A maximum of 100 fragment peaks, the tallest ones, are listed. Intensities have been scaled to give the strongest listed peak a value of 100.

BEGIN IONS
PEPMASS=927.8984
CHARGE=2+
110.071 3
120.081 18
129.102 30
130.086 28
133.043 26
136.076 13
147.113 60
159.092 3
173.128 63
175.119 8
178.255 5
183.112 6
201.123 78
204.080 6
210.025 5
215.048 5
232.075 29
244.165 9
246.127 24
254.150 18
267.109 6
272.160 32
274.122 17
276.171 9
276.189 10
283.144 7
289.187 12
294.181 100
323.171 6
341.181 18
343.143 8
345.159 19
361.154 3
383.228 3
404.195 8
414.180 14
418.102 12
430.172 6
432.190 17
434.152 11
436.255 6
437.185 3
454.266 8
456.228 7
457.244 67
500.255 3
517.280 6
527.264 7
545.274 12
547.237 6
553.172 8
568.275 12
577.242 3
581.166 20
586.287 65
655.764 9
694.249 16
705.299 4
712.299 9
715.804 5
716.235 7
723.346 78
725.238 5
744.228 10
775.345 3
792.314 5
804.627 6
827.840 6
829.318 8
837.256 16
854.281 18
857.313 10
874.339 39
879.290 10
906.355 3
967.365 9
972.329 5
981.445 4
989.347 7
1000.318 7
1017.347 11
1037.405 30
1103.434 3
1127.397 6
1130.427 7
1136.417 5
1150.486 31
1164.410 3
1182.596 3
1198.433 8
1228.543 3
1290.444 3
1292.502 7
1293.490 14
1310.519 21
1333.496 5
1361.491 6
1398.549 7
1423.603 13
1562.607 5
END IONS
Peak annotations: 147.113 -> y1; 294.181 -> y2; 457.244 -> y3; 586.287 -> y4; 723.346 -> y5; 874.339 -> y6; 1037.405 -> y7; 1150.486 -> y8; 1310.519 -> y9; 655.764 -> y9 2+; 1423.603 -> y10; 712.299 -> y10 2+; 792.314 -> y11 2+; 827.840 -> y12 2+; 201.123 -> b2; 272.160 -> b3; 432.190 -> b4; 545.274 -> b5; 705.299 -> b6; 981.445 -> b8; 1398.549 -> b11; 129.102 -> y1-H2O; 130.086 -> y1-NH3; 276.171 -> y2-H2O; 568.275 -> y4-H2O; 857.313 -> y6-NH3; 1292.502 -> y9-H2O; 1293.490 -> y9-NH3; 183.112 -> b2-H2O; 254.150 -> b3-H2O; 414.180 -> b4-H2O; 527.264 -> b5-H2O; 173.128 -> a2; 244.165 -> a3; 404.195 -> a4; 517.280 -> a5; 204.080 -> int(AC[Carbamidomethyl]-CO); 232.075 -> int(AC[Carbamidomethyl]); 246.127 -> int(C[Carbamidomethyl]L-CO); 267.109 -> int(HE); 274.122 -> int(C[Carbamidomethyl]L); 345.159 -> int(LAC[Carbamidomethyl]); 418.102 -> int(C[Trioxidation]HE); 430.172 -> int(HEY); 434.152 -> int(C[Carbamidomethyl]LC[Carbamidomethyl]); 437.185 -> int(C[Carbamidomethyl]LY); 547.237 -> int(C[Carbamidomethyl]LC[Carbamidomethyl]L); 577.242 -> int(HEYF); 581.166 -> int(YC[Trioxidation]HE); 110.071 -> Imm-H; 120.081 -> Imm-F; 133.043 -> Imm-C(cam); 136.076 -> Imm-Y
Peptide call: SLAC[Carbamidomethyl]LC[Carbamidomethyl]LYC[Trioxidation]HEYFK (confidence 90%)
Calculated mass: 1853.7787 Da
Precursor error: +1.9 ppm
Protein: Protein S100-A3 (S100A3, P33764)
Order not fixed by the main ion series: S1-L2

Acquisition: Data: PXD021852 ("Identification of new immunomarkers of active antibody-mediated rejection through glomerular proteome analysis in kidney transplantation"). Sample origin: Homo sapiens. The sample: material: laser-microdissected glomeruli from FFPE kidney allograft biopsy. Proteins were subjected to digestion with trypsin. Acquisition instrument: Orbitrap Fusion Lumos.